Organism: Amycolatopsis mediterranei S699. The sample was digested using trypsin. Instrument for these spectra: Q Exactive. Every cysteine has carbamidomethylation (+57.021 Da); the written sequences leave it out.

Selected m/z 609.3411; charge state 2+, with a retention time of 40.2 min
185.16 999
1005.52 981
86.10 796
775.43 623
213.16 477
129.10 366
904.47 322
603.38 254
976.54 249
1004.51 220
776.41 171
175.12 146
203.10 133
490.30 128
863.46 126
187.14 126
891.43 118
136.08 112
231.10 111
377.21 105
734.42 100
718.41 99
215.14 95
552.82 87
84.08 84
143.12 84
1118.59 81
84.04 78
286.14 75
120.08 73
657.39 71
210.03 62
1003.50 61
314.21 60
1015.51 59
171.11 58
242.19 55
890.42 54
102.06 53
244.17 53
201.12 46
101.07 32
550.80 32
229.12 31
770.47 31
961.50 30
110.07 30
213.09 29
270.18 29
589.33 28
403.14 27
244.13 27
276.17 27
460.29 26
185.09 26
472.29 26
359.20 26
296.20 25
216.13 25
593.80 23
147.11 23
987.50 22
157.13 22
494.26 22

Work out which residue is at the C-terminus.
Arginine, i.e. R.

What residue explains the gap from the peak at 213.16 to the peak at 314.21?
Observed difference: 101.05. Matching residue: threonine (T). Residue mass: 101.05.

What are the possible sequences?
1) VLTEGDLLTTR - confident

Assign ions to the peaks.
84.04 (Imm-E-H2O), 86.10 (Imm-L/I), 102.06 (Imm-E), 175.12 (y(1)), 185.09 (TT-H2O internal), 185.16 (a(2)), 187.14 (LT-CO internal), 201.12 (DL-CO internal), 203.10 (TT internal), 213.09 (TE-H2O internal), 213.16 (b(2)), 215.14 (LT internal), 229.12 (DL internal), 231.10 (TE internal), 276.17 (y(2)), 286.14 (GDL internal), 296.20 (b(3)-H2O), 314.21 (b(3)), 359.20 (y(3)-H2O), 377.21 (y(3)), 403.14 (TEGD internal), 472.29 (y(4)-H2O), 490.30 (y(4)), 494.26 (y(9)-H2O²⁺), 550.80 (y(10)-H2O²⁺), 603.38 (y(5)), 718.41 (y(6)), 775.43 (y(7)), 904.47 (y(8)), 987.50 (y(9)-H2O), 1005.52 (y(9)), 1118.59 (y(10))
Probably co-isolated: LVLDGEEVSVR (2+, m/z 608.33): 460.29 (y(4)), 589.33 (y(5)), 890.42 (y(8)), 1003.50 (y(9))